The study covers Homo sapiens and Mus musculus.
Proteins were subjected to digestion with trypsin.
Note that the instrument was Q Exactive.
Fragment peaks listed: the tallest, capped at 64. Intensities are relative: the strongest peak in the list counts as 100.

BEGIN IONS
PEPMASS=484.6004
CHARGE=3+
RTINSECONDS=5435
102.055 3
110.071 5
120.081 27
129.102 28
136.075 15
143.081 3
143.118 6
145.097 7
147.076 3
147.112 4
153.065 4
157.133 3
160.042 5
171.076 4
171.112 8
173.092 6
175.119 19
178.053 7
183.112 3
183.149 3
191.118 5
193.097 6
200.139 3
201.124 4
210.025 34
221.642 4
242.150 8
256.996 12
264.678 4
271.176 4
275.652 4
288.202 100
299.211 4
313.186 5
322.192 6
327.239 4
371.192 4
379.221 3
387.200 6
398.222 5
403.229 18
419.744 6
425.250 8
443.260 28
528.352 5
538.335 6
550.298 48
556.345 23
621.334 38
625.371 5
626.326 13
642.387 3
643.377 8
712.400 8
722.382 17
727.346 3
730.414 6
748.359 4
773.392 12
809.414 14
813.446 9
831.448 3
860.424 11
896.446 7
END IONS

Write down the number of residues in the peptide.
14 residues in total.

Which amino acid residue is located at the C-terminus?
Arginine (R)

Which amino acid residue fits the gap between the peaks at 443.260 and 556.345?
The spacing of 113.085 matches leucine or isoleucine (L/I), whose residue mass is 113.084.

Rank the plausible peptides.
KAVGSISSTAFDIR
Probability correct: 99%
Next best: -

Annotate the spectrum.
288.20  y2
550.30  y4
621.33  y5
443.26  b5
120.08  imm F
556.35  b6
175.12  y1
403.23  y3
722.38  y6
809.41  y7
813.45  b9-H2O
171.11  internal AV
425.25  b5-H2O
643.38  b7
712.40  b8-H2O
145.10  internal TA-CO
896.45  y8
143.12  internal AV-CO
538.34  b6-H2O
322.19  b7^2
730.41  b8
173.09  internal TA
625.37  b7-H2O
528.35  a6
313.19  b7-H2O^2
201.12  internal SI
271.18  y2-NH3
299.21  b3
275.65  y4^2
183.11  b2-NH3
831.45  b9
200.14  b2